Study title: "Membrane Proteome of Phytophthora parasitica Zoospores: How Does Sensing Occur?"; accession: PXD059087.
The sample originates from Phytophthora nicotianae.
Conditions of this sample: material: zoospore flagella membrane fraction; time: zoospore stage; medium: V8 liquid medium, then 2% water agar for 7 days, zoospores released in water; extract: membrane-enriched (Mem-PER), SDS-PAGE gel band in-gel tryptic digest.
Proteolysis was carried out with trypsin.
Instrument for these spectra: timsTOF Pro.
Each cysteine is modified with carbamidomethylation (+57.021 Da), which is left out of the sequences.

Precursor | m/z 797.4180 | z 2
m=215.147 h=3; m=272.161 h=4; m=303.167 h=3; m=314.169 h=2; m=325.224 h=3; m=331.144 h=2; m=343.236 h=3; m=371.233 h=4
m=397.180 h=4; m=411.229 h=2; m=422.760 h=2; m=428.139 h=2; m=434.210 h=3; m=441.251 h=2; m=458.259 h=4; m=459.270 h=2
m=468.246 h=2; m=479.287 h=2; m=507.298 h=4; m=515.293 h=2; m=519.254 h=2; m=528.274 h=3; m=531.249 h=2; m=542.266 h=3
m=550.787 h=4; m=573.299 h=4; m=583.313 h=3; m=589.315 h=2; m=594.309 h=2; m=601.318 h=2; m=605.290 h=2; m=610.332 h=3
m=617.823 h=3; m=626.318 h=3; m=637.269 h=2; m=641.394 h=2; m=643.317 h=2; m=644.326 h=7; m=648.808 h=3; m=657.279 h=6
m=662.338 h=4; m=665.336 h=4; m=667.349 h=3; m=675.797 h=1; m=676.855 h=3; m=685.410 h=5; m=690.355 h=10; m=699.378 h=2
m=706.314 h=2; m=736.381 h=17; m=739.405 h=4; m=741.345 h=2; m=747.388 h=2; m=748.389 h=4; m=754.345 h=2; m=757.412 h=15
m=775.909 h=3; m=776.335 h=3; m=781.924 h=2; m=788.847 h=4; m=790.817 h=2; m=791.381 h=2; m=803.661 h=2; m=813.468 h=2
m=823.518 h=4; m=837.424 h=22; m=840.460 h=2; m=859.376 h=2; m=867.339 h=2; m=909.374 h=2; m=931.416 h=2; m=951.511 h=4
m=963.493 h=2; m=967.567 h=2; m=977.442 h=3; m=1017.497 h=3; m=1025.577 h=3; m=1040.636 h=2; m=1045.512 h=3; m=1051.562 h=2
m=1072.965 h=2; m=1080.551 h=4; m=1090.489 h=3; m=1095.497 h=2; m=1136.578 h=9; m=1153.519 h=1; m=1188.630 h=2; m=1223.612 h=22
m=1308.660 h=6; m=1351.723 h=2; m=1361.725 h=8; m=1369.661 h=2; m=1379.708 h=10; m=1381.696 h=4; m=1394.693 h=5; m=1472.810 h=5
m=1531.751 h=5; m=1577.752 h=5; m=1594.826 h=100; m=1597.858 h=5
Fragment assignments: y4 459.270, y6 +YN 736.381, y7 +T 837.424, y10 +GEI 1136.578, y11 +S 1223.612, y13 +GV 1379.708, y13++ 690.355, b3 +TIG 272.161, b4 +V 371.233, b5 +S 458.259, b6 +G 515.293, b7 +E 644.326, b8 +I 757.412, b7-H2O 626.318, b8-H2O 739.405, b9-H2O 840.460, a4 343.236
Proposed peptide: TIGVSGEITYNGVQR
Posterior probability: 99%
PTMs: none
Molecular formula: C68H112N20O24
Calculated mass: 1592.8158 Da
Error: +3.5 ppm
Cleavages seen: 9 of 14
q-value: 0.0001
Neutral mass: 1592.821 Da
Residues the ladder does not order: T1-I2, Y10-N11, G12-R15